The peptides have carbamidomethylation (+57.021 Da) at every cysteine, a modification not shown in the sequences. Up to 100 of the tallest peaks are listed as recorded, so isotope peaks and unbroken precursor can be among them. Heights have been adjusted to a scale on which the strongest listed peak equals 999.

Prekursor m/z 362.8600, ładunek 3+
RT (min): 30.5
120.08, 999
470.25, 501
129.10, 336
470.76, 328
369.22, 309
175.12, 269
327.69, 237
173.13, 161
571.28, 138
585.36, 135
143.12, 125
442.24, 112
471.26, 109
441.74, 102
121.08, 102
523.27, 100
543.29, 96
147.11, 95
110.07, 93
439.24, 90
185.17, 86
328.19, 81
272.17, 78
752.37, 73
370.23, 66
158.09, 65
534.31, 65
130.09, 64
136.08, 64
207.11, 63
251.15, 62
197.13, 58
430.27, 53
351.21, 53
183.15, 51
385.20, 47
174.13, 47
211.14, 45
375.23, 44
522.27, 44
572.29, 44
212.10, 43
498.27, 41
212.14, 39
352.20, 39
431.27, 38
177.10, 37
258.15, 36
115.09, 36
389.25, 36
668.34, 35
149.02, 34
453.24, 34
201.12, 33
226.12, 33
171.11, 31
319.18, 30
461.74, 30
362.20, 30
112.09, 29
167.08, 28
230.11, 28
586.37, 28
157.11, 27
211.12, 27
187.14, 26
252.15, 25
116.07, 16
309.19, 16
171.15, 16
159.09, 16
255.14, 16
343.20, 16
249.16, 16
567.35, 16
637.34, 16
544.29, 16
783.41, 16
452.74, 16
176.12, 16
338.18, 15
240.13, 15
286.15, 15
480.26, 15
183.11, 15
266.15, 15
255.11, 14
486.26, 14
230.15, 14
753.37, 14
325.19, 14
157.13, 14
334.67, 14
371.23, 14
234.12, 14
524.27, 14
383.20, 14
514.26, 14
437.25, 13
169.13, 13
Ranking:
1. FGLDREPPR (99%)
Modifications: none; Elemental formula: C48H75N15O14; Error: -3.3 ppm; Matched intensity: 57%; Cleavages seen: 8 of 8; Source protein: Interleukin-4 receptor subunit alpha (IL4R, P24394); Location: 655-663; Measured neutral mass: 1085.558 Da
What each peak is: y1 = 175.12; y2 = 272.17; y3 = 369.22; y4 = 498.27; y5(2+) = 327.69; y6(2+) = 385.20; y7(2+) = 441.74; y8(2+) = 470.25; y1-H2O = 157.11; y1-NH3 = 158.09; y2-NH3 = 255.14; y3-H2O = 351.21; y3-NH3 = 352.20; y4-H2O = 480.26; y5-NH3 = 637.34; y5-NH3(2+) = 319.18; y6-NH3 = 752.37; y8-NH3(2+) = 461.74; b5-H2O(2+) = 286.15; a2 = 177.10; GL-CO internal = 143.12; GL internal = 171.11; GLDR internal = 442.24; LDRE internal = 514.26; imm. R-NH3 = 112.09; imm. F = 120.08; imm. F iso1 = 121.08; y1 iso1 = 176.12; y5(2+) iso1 = 328.19; y3 iso1 = 370.23; y3 iso2 = 371.23; y8(2+) iso1 = 470.76; y8(2+) iso2 = 471.26; y6-NH3 iso1 = 753.37

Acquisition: In terms of species, the sample is from Homo sapiens. These are HCD spectra.